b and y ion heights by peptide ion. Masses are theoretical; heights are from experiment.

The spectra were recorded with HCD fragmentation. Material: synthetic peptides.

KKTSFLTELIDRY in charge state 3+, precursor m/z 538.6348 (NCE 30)
pico 129.1022 intens. 10 "b2²⁺"
pico 182.0812 intens. 8 "y1"
pico 257.1972 intens. 3 "b2"
pico 283.6503 intens. 8 "y4²⁺"
pico 296.6763 intens. 1 "b5²⁺"
pico 338.1823 intens. 13 "y2"
pico 340.1923 intens. 10 "y5²⁺"
pico 353.2183 intens. 10 "b6²⁺"
pico 358.2449 intens. 2 "b3"
pico 403.7422 intens. 11 "b7²⁺"
pico 404.7136 intens. 1 "y6²⁺"
pico 453.2092 intens. 49 "y3"
pico 455.2375 intens. 6 "y7²⁺"
pico 468.2635 intens. 24 "b8²⁺"
pico 524.8055 intens. 16 "b9²⁺"
pico 566.2933 intens. 100 "y4"
pico 581.3475 intens. 2 "b10²⁺"
pico 592.3453 intens. 11 "b5"
pico 679.3774 intens. 76 "y5"
pico 705.4294 intens. 25 "b6"
pico 716.9116 intens. 3 "b12²⁺"
pico 743.4010 intens. 2 "y12²⁺"
pico 806.4771 intens. 11 "b7"
pico 808.4199 intens. 42 "y6"
pico 909.4677 intens. 33 "y7"
pico 935.5197 intens. 16 "b8"
pico 1022.5517 intens. 1 "y8"
pico 1048.6038 intens. 5 "b9"

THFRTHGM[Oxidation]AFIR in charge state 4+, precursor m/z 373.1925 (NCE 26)
pico 175.1190 intens. 24 "y1"
pico 218.1394 intens. 7 "y3²⁺"
pico 239.1139 intens. 20 "b2"
pico 253.6579 intens. 1 "y4²⁺"
pico 260.8015 intens. 8 "b6³⁺"
pico 271.6453 intens. 3 "b4²⁺"
pico 279.8087 intens. 15 "b7³⁺"
pico 288.2030 intens. 100 "y2"
pico 322.1692 intens. 6 "b5²⁺"
pico 327.1756 intens. 2 "y5²⁺"
pico 328.8205 intens. 36 "b8³⁺"
pico 352.4995 intens. 3 "b9³⁺"
pico 355.6863 intens. 1 "y6²⁺"
pico 386.1823 intens. 3 "b3"
pico 390.6986 intens. 10 "b6²⁺"
pico 417.8853 intens. 33 "y10³⁺"
pico 419.2094 intens. 67 "b7²⁺"
pico 424.2158 intens. 1 "y7²⁺"
pico 435.2714 intens. 61 "y3"
pico 463.5717 intens. 42 "y11³⁺"
pico 492.7271 intens. 58 "b8²⁺"
pico 506.3085 intens. 47 "y4"
pico 528.2456 intens. 34 "b9²⁺"
pico 542.2834 intens. 4 "b4"
pico 601.7798 intens. 1 "b10²⁺"
pico 626.3244 intens. 4 "y10²⁺"
pico 653.3439 intens. 1 "y5"
pico 780.3900 intens. 1 "b6"

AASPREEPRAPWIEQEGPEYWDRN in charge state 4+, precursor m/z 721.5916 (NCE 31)
pico 133.0608 intens. 4 "y1"
pico 143.0815 intens. 2 "b2"
pico 230.1135 intens. 4 "b3"
pico 289.1619 intens. 19 "y2"
pico 295.6377 intens. 2 "y4²⁺"
pico 377.1694 intens. 5 "y5²⁺"
pico 404.1888 intens. 30 "y3"
pico 450.2301 intens. 3 "b12³⁺"
pico 483.2674 intens. 1 "b5"
pico 490.2170 intens. 58 "y7²⁺"
pico 497.7569 intens. 4 "b9²⁺"
pico 518.7278 intens. 17 "y8²⁺"
pico 530.9390 intens. 3 "b14³⁺"
pico 533.2755 intens. 4 "b10²⁺"
pico 573.6251 intens. 1 "b15³⁺"
pico 581.8018 intens. 2 "b11²⁺"
pico 583.2491 intens. 1 "y9²⁺"
pico 590.2681 intens. 68 "y4"
pico 612.3100 intens. 2 "b6"
pico 616.6393 intens. 4 "b16³⁺"
pico 635.6465 intens. 1 "b17³⁺"
pico 647.2784 intens. 1 "y10²⁺"
pico 674.8415 intens. 66 "b12²⁺"
pico 731.3835 intens. 92 "b13²⁺"
pico 741.3526 intens. 17 "b7"
pico 753.3315 intens. 62 "y5"
pico 795.9048 intens. 100 "b14²⁺"
pico 859.9341 intens. 51 "b15²⁺"
pico 882.3741 intens. 22 "y6"
pico 917.7685 intens. 3 "b23³⁺"
pico 924.4554 intens. 52 "b16²⁺"
pico 952.9661 intens. 76 "b17²⁺"
pico 979.4268 intens. 38 "y7"
pico 994.5065 intens. 1 "b9"
pico 1036.4482 intens. 31 "y8"
pico 1066.0138 intens. 17 "b19²⁺"
pico 1165.4908 intens. 10 "y9"
pico 1293.5494 intens. 2 "y10"
pico 1422.5920 intens. 1 "y11"

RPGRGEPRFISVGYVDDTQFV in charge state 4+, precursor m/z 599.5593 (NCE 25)
pico 118.0863 intens. 3 "y1"
pico 265.1547 intens. 26 "y2"
pico 327.1775 intens. 2 "b6²⁺"
pico 524.9513 intens. 10 "b14³⁺"
pico 557.9741 intens. 18 "b15³⁺"
pico 596.3164 intens. 16 "b16³⁺"
pico 634.6588 intens. 36 "b17³⁺"
pico 668.3413 intens. 26 "b18³⁺"
pico 695.6848 intens. 2 "y18³⁺"
pico 711.0275 intens. 100 "b19³⁺"
pico 760.0503 intens. 9 "b20³⁺"
pico 786.9233 intens. 2 "b14²⁺"

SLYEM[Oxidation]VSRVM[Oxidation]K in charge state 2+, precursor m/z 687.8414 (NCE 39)
pico 147.1128 intens. 25 "y1"
pico 201.1234 intens. 100 "b2"
pico 294.1482 intens. 22 "y2"
pico 364.1867 intens. 24 "b3"
pico 368.2127 intens. 3 "y6²⁺"
pico 393.2166 intens. 9 "y3"
pico 441.7304 intens. 7 "y7²⁺"
pico 493.2293 intens. 11 "b4"
pico 506.2517 intens. 7 "y8²⁺"
pico 549.3177 intens. 12 "y4"
pico 587.7834 intens. 10 "y9²⁺"
pico 636.3497 intens. 60 "y5"
pico 644.3254 intens. 4 "y10²⁺"
pico 735.4182 intens. 54 "y6"
pico 882.4536 intens. 34 "y7"
pico 982.4662 intens. 20 "b8"
pico 1011.4962 intens. 24 "y8"
pico 1174.5594 intens. 12 "y9"

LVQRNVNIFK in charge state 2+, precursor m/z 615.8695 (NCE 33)
pico 147.1128 intens. 40 "y1"
pico 213.1598 intens. 8 "b2"
pico 294.1812 intens. 57 "y2"
pico 306.1848 intens. 3 "b5²⁺"
pico 341.2183 intens. 2 "b3"
pico 355.7190 intens. 5 "b6²⁺"
pico 407.2653 intens. 6 "y3"
pico 412.7405 intens. 26 "b7²⁺"
pico 469.2825 intens. 8 "b8²⁺"
pico 497.3195 intens. 4 "b4"
pico 509.7932 intens. 3 "y8²⁺"
pico 521.3082 intens. 5 "y4"
pico 559.3275 intens. 5 "y9²⁺"
pico 611.3624 intens. 9 "b5"
pico 620.3766 intens. 1 "y5"
pico 710.4308 intens. 22 "b6"
pico 734.4196 intens. 3 "y6"
pico 824.4737 intens. 100 "b7"
pico 890.5207 intens. 4 "y7"
pico 937.5578 intens. 58 "b8"
pico 1018.5792 intens. 9 "y8"
pico 1084.6262 intens. 23 "b9"
pico 1117.6477 intens. 2 "y9"

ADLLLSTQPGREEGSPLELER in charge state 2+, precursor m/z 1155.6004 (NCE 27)
pico 175.1190 intens. 22 "y1"
pico 300.1554 intens. 3 "b3"
pico 413.2395 intens. 3 "b4"
pico 417.2456 intens. 11 "y3"
pico 526.3235 intens. 4 "b5"
pico 613.3555 intens. 3 "b6"
pico 734.8732 intens. 4 "y13²⁺"
pico 756.4250 intens. 3 "y6"
pico 900.4785 intens. 13 "y8"
pico 1029.5211 intens. 6 "y9"
pico 1062.5684 intens. 100 "y19²⁺"
pico 1410.7223 intens. 12 "b13"
pico 1893.9552 intens. 5 "b18"